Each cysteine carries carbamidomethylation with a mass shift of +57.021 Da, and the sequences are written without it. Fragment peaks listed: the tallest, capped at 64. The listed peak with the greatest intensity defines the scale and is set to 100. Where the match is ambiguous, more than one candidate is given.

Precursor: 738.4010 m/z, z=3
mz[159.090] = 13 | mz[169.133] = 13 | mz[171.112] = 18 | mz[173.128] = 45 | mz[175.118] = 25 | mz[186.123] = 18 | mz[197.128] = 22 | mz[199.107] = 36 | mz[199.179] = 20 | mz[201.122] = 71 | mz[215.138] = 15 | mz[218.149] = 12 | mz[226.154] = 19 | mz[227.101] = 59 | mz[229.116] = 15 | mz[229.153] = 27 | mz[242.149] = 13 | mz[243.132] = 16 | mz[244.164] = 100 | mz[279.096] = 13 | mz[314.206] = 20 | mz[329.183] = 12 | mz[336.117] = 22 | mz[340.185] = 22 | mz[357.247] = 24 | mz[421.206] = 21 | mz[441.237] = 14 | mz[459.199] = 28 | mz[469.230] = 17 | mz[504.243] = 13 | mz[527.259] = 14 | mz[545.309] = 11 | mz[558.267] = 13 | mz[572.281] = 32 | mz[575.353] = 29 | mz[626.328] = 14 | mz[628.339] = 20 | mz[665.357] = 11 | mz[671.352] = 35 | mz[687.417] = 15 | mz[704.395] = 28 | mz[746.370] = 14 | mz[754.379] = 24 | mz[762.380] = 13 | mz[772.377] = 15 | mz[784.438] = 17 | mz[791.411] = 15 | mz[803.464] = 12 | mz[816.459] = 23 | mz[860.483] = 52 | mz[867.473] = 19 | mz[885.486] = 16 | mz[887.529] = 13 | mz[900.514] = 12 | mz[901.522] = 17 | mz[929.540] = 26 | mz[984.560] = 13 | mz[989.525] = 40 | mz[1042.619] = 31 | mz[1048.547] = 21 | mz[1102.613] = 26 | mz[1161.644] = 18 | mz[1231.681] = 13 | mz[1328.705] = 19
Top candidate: LGCQIVLTPELEGVEFALPK (prob. 99%)
Modified residues: only the fixed ones
Elemental formula: C101H165N23O30S
Monoisotopic mass: 2212.1813 Da
Intensity explained: 39%
Cleavages seen: 14 of 19
Measured neutral mass: 2212.181 Da
Fragment matches:
mz[159.090] = 13 (?) | mz[169.133] = 13 (?) | mz[171.112] = 18 (b2) | mz[173.128] = 45 (?) | mz[175.118] = 25 (?) | mz[186.123] = 18 (?) | mz[197.128] = 22 (?) | mz[199.107] = 36 (?) | mz[199.179] = 20 (?) | mz[201.122] = 71 (?) | mz[215.138] = 15 (?) | mz[218.149] = 12 (?) | mz[226.154] = 19 (y2-H2O) | mz[227.101] = 59 (?) | mz[229.116] = 15 (?) | mz[229.153] = 27 (?) | mz[242.149] = 13 (?) | mz[243.132] = 16 (?) | mz[244.164] = 100 (y2) | mz[279.096] = 13 (?) | mz[314.206] = 20 (int. VLT) | mz[329.183] = 12 (?) | mz[336.117] = 22 (?) | mz[340.185] = 22 (int. PEL) | mz[357.247] = 24 (y3) | mz[421.206] = 21 (?) | mz[441.237] = 14 (?) | mz[459.199] = 28 (b4) | mz[469.230] = 17 (int. PELE) | mz[504.243] = 13 (?) | mz[527.259] = 14 (?) | mz[545.309] = 11 (?) | mz[558.267] = 13 (?) | mz[572.281] = 32 (b5) | mz[575.353] = 29 (y5) | mz[626.328] = 14 (?) | mz[628.339] = 20 (?) | mz[665.357] = 11 (?) | mz[671.352] = 35 (b6) | mz[687.417] = 15 (?) | mz[704.395] = 28 (y6) | mz[746.370] = 14 (?) | mz[754.379] = 24 (?) | mz[762.380] = 13 (?) | mz[772.377] = 15 (?) | mz[784.438] = 17 (b7) | mz[791.411] = 15 (?) | mz[803.464] = 12 (y7) | mz[816.459] = 23 (?) | mz[860.483] = 52 (y8) | mz[867.473] = 19 (b8-H2O) | mz[885.486] = 16 (b8) | mz[887.529] = 13 (?) | mz[900.514] = 12 (?) | mz[901.522] = 17 (?) | mz[929.540] = 26 (?) | mz[984.560] = 13 (?) | mz[989.525] = 40 (y9) | mz[1042.619] = 31 (?) | mz[1048.547] = 21 (?) | mz[1102.613] = 26 (y10) | mz[1161.644] = 18 (?) | mz[1231.681] = 13 (?) | mz[1328.705] = 19 (y12)

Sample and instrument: The sample analysed here came from Mus musculus. Conditions of this sample: genotype: wild type. Digestion was done with trypsin. Fragmentation was carried out by HCD, with Q Exactive Plus as the instrument.